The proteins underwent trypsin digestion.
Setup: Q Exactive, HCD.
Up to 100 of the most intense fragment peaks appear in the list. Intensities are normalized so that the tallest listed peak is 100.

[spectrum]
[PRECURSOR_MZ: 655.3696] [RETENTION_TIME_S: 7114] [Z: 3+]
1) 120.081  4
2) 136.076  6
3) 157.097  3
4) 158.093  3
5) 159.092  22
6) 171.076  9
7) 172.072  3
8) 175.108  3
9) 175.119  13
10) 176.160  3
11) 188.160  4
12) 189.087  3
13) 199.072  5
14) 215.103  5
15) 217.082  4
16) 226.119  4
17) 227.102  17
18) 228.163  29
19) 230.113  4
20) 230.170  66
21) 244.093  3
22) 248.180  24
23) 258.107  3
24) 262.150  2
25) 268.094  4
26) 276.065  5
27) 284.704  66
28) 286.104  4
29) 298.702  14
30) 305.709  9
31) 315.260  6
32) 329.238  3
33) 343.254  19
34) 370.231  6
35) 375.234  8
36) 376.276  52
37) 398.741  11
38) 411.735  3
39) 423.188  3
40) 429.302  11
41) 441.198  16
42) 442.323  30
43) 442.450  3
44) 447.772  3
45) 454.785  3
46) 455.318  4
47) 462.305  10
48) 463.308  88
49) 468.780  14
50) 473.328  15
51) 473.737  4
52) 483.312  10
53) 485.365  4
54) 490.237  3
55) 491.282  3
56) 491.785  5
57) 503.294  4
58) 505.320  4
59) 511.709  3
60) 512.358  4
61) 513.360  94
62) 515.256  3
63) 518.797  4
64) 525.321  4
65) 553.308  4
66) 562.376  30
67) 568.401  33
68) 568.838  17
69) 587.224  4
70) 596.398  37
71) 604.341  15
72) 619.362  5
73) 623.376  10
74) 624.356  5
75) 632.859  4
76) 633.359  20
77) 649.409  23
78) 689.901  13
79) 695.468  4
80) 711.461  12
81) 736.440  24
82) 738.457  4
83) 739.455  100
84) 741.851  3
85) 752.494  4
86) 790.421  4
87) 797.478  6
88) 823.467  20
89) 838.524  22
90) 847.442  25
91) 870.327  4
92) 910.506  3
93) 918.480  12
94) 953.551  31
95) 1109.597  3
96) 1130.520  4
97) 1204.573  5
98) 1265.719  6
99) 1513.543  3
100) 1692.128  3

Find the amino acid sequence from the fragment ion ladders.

With a charge of 3+, the precursor at m/z 655.3696 amounts to 1963.087 Da as a neutral molecule.

The y-ion series, read from the C-terminus, with a start of 19.018 (water plus a proton):
y1 376.276: +357.258 = K(+229.16)
y2 463.308: +87.032 = S
y3 562.376: +99.068 = V
y4 649.409: +87.033 = S
y5 736.440: +87.031 = S
y6 823.467: +87.027 = S
y7 910.506: +87.039 = S
Difference between MH+ and the last y ion: 1053.59 = residues not identified by this step

Start at 1.007 (a proton) and follow the b series from the N-terminus:
b1 343.254: +342.247 = L/I with the terminal +229.16
b2 442.323: +99.069 = V
b3 513.360: +71.037 = A
b5 739.455: +226.095 = a gap that fits E + P (order open)
b6 838.524: +99.069 = V
b7 953.551: +115.027 = D

Joining the ladders at b 953.551 and y 910.506: 101.04 = T

So far the sequence reads (tmt)-LVA{226.095}VDTSSSSVSK(tmt), with masses in place of the unread parts. Leu and Ile weigh the same, so both are written L.

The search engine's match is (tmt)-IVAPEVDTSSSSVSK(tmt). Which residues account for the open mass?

- PE: calculated 226.095, observed 226.095
Whole peptide: calculated 1963.088 Da, measured 1963.087.

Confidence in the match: very high
Peak identities:
171.08: TS-H2O internal
189.09: TS internal
199.07: DT-H2O internal
215.10: VD internal
217.08: DT internal
227.10: PE internal
230.17: tag ion
315.26: a1
343.25: b1
376.28: y1
441.20: PEVD internal
442.32: b2
463.31: y2
485.37: a3
513.36: b3
562.38: y3
649.41: y4
711.46: a5
736.44: y5
739.46: b5
823.47: y6
838.52: b6
910.51: y7
953.55: b7